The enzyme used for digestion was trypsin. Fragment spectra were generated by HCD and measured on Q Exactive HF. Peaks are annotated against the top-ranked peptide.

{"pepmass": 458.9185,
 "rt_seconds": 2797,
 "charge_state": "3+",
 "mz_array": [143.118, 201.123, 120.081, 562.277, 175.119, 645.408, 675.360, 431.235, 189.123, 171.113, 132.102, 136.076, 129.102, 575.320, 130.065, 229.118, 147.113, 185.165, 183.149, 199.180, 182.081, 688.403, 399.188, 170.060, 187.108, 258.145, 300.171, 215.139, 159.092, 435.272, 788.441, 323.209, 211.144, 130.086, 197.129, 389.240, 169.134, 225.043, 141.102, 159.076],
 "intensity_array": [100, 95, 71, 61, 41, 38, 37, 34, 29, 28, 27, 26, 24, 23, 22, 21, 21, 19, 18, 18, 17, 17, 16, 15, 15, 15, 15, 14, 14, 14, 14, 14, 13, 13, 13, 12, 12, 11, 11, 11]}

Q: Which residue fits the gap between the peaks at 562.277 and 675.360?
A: The two peaks differ by 113.083; this matches leucine or isoleucine (L/I), residue mass 113.084.

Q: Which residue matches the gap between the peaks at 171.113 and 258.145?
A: They sit 87.032 apart, and that matches serine (S) (residue mass 87.032).

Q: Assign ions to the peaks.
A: a2 (143.118); b2 (171.113); y1 (175.119); b3 (258.145); y3 (431.235); y4 (562.277); y5 (675.360); y6 (788.441)

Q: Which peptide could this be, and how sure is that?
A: AVSDLTLLMQQR [99%]

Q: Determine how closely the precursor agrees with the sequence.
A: Theoretical m/z = 458.9185, thus error = 0.0 ppm.

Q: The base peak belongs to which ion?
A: m/z 143.118 is labelled a2, which refers to the first 2 residues (AV), charge 1+, minus CO.